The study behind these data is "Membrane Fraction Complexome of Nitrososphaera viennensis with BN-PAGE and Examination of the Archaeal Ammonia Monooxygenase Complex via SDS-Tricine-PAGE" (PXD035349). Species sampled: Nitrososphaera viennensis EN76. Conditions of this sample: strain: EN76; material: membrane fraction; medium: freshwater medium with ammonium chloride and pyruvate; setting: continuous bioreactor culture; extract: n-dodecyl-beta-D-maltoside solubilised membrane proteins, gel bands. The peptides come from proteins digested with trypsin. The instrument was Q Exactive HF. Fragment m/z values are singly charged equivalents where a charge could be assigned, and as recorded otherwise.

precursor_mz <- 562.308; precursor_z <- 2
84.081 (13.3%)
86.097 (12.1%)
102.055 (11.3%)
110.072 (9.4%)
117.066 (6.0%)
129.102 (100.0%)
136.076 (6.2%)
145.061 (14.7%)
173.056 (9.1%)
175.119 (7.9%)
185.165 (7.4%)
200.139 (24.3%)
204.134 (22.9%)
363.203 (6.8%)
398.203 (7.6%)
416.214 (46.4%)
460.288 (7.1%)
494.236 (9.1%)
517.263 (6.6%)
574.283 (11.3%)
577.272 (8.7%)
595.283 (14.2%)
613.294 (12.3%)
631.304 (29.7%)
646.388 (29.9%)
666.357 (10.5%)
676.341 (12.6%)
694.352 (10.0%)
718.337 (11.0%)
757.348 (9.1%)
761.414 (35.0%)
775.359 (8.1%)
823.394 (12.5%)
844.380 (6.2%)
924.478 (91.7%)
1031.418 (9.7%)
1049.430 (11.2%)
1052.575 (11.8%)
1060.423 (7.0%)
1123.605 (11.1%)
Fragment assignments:
924.478: y8
761.414: y7
646.388: y6
200.139: b2
84.081: Imm-K-NH3
86.097: Imm-L/I
1052.575: y9
1123.605: prec
175.119: y1
460.288: y4
363.203: b3
136.076: Imm-Y
Ranking:
#1 AKYDSVTALR 0.99
Modifications: none | Theoretical neutral mass: 1122.6033 Da | Bonds covered: 6 of 9 | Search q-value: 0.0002 | Taxon: Nitrososphaera viennensis | Order not fixed by the main ion series: S5-V6, T7-L9